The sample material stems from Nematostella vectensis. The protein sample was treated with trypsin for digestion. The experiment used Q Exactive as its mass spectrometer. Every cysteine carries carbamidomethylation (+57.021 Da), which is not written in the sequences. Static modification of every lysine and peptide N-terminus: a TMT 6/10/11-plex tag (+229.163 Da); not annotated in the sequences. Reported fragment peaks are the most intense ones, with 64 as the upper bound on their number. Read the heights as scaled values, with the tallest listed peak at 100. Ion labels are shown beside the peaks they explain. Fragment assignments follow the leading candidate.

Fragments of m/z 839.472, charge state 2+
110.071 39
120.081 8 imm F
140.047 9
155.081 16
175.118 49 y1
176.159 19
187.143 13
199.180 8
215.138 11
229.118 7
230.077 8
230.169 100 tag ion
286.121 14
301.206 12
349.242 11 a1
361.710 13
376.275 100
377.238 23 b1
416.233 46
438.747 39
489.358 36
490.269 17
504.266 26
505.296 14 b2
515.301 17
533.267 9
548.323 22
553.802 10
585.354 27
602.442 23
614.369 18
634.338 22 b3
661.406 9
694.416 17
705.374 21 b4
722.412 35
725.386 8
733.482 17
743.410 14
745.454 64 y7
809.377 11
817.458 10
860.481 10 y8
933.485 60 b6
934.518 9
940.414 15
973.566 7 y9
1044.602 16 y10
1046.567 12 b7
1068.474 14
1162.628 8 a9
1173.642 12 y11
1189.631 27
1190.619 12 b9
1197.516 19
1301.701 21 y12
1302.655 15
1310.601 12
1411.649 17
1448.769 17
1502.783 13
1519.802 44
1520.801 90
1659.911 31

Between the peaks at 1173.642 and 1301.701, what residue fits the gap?
Observed 128.059, residue mass 128.059, matched to glutamine (Q).

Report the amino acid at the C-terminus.
Arginine, written R.

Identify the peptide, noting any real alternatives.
{"FQEAIDLGSVTIR": 0.99}

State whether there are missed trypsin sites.
None.

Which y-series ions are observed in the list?
y1, y7, y8, y9, y10, y11 and y12.